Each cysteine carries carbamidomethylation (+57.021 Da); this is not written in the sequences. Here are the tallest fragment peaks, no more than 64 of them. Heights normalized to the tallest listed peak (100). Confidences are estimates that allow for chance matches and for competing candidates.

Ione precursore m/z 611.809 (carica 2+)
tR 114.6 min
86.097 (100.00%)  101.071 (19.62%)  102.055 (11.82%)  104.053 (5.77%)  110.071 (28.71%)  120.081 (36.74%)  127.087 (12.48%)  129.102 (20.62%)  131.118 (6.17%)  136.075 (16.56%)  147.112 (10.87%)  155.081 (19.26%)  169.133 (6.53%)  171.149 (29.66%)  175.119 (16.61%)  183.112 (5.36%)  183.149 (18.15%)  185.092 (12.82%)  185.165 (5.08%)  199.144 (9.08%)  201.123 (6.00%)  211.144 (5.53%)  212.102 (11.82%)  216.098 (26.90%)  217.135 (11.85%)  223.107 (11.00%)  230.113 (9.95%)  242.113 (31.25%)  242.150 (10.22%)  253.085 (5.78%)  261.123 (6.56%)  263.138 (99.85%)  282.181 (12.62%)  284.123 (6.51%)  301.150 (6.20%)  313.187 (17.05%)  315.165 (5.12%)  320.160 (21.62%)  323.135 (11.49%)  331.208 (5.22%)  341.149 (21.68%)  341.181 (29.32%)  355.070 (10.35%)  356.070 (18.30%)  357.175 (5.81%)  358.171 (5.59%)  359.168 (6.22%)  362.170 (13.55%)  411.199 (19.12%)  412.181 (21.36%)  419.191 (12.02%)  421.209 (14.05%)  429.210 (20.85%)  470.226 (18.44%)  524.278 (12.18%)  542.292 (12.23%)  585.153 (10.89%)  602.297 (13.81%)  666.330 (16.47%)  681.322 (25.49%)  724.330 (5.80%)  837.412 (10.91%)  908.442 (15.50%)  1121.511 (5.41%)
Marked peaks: immonium L/I (86.10), a1 (101.07), immonium F (120.08), int GP-CO (127.09), immonium Y (136.08), int GP (155.08), int IP-CO (183.15), int IP (211.14), b2-H2O (212.10), b2 (230.11), int PY (261.12), y2 (263.14), int AIP (282.18), int TQA (301.15), int QAI (313.19), y3 (320.16), b3 (358.17), int PYT (362.17), b4-H2O (411.20), b4-NH3 (412.18), int PYTG (419.19), y4 (421.21), b4 (429.21), b5-H2O (524.28), b5 (542.29), y6 (681.32)
Candidates:
  QTQAIPYTGPF, 0.99
Explained intensity: 54%; Backbone bonds with an ion: 7 of 10; Measured neutral mass: 1221.603 Da

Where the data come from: The sample was obtained from Mus musculus. Conditions of this sample: strain: Pkd1 flox/flox; Pax8rtTA; TetOCre; material: primary kidney cell culture; extract: anti-Anks3 immunoprecipitate, 75 kDa gel band. Digestion protease: trypsin. What were the spectra measured on? Q Exactive Plus.